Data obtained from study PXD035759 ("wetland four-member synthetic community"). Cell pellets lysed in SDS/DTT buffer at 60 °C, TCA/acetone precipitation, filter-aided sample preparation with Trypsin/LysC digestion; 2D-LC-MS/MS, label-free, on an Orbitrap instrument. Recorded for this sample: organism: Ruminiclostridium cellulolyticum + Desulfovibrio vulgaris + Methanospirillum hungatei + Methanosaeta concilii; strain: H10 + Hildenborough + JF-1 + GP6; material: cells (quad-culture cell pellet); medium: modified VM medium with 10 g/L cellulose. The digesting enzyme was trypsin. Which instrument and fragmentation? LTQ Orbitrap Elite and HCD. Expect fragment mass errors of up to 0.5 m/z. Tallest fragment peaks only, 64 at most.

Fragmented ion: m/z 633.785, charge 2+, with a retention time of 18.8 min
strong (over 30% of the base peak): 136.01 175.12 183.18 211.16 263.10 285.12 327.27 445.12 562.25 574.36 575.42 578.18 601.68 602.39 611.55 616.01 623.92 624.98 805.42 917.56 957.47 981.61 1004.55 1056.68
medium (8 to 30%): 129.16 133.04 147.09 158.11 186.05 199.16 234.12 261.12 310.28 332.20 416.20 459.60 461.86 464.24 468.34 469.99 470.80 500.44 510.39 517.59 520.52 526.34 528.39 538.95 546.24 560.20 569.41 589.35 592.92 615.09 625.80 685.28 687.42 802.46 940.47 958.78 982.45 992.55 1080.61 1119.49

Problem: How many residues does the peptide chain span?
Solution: Its length is 11 residues.

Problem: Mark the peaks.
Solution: 175.12 (y1), 416.20 (y3), 574.36 (y5), 687.42 (y6), 802.46 (y7), 917.56 (y8), 1004.55 (y9), 1119.49 (y10), 560.20 (y10^2), 263.10 (b2), 158.11 (y1-17), 332.20 (b3-18), 624.98 (p-18^2), 575.42 (y5 isotope)

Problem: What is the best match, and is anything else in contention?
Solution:
1. M[+15.9949]DSDDLGTQIR (99%)